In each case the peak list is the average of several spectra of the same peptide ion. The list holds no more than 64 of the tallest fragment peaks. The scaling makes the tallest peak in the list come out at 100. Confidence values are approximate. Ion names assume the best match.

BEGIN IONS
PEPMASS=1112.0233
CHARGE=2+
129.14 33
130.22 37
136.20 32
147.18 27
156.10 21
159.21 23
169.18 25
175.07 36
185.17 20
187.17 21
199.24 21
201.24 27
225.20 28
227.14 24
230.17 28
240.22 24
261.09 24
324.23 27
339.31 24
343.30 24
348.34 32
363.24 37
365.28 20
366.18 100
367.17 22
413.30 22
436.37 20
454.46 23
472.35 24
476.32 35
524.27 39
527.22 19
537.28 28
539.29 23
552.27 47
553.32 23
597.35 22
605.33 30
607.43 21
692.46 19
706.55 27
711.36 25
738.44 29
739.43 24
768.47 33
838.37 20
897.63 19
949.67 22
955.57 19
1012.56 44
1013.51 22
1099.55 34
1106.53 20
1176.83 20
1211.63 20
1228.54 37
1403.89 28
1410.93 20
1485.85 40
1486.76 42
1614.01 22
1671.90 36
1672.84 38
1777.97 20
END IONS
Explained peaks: {"129.14": "y1-H2O", "136.20": "imm Y", "147.18": "y1", "159.21": "imm W", "201.24": "a2", "363.24": "y3", "366.18": "b3", "367.17": "b3 iso1", "476.32": "y4", "524.27": "a4", "552.27": "b4", "605.33": "y5", "738.44": "b5", "768.47": "y6", "1012.56": "y8", "1013.51": "y8 iso1", "1099.55": "y9", "1106.53": "b9-H2O", "1211.63": "b10", "1228.54": "y10", "1485.85": "y13", "1486.76": "y13 iso1", "1671.90": "y14", "1672.84": "y14 iso1"}
Ranked matches:
1. IDHWWGSIESPFYEISEK	0.99
Mods: none
Elemental formula: C105H143N23O31
Monoisotopic mass: 2222.0320 Da
Share of listed intensity explained: 47%
Bonds covered: 11 of 17
From protein: DNA-directed RNA polymerase subunit beta (rpoB, P16023)
Location: 448-465
Taxon: Zea mays

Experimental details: The sample was obtained from Zea mays. Precursor fragmentation: HCD. Expect fragment mass errors of up to 0.5 m/z.